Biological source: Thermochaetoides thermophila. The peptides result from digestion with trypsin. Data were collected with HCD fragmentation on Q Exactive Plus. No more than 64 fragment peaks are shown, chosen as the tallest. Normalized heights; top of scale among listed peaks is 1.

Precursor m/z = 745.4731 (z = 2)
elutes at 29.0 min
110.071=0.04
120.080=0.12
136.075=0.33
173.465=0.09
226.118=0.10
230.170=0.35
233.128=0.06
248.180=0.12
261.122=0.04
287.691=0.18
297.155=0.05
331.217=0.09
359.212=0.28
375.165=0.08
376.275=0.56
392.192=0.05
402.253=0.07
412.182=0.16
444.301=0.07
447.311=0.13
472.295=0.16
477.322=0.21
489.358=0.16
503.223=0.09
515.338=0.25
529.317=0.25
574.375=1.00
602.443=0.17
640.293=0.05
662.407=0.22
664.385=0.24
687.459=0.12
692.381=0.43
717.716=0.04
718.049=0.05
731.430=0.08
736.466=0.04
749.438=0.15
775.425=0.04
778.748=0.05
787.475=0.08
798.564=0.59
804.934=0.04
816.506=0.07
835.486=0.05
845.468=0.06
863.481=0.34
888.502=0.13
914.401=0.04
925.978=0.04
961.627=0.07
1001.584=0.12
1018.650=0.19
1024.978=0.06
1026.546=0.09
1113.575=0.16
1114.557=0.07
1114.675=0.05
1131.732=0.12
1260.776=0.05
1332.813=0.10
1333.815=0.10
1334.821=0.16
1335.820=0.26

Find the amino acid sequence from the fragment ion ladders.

From precursor m/z 745.4731 and charge 2+, the neutral mass comes to 1488.932 Da.

y series from the C-terminal end, starting value H2O + H+ (19.018):
y1 376.275: +357.257 = K(+229.16)
y2 489.358: +113.083 = L/I
y3 602.443: +113.085 = L/I
y5 798.564: +196.121 = a gap consistent with P + V
y6 961.627: +163.063 = Y
y7 1018.650: +57.023 = G
y8 1131.732: +113.082 = L/I
Beyond the last y ion, up to the whole peptide (MH+): 358.21 = E with the terminal +229.16

Reading from the N-terminal end, the b series starts at a proton (1.007):
b1 359.212: +358.205 = E with the terminal +229.16
b2 472.295: +113.083 = L/I
b3 529.317: +57.022 = G
b4 692.381: +163.064 = Y
b6 888.502: +196.121 = a gap consistent with P + V
b7 1001.584: +113.082 = L/I
b8 1114.675: +113.091 = L/I
From the final b ion to the full peptide (MH+, water subtracted): 357.25 = K(+229.16)

The steps fix [TMT6plex]-ELGY(196.121 Da)LLK[TMT6plex], where a mass stands for residues that they leave open. L is written for L/I.

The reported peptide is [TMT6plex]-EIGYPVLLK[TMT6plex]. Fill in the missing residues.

- PV: calculated 196.121, observed 196.121
The whole peptide comes to 1488.932 Da, against 1488.932 measured.

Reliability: 0.99
Fragment ions: 376.275 y1, 489.358 y2, 602.443 y3, 798.564 y5, 961.627 y6, 1018.650 y7, 1131.732 y8, 359.212 b1, 472.295 b2, 529.317 b3, 692.381 b4, 888.502 b6, 1001.584 b7, 1114.675 b8, 331.217 a1, 444.301 a2, 664.385 a4, 736.466 precursor-H2O++, 136.075 Y immonium, 230.170 whole tag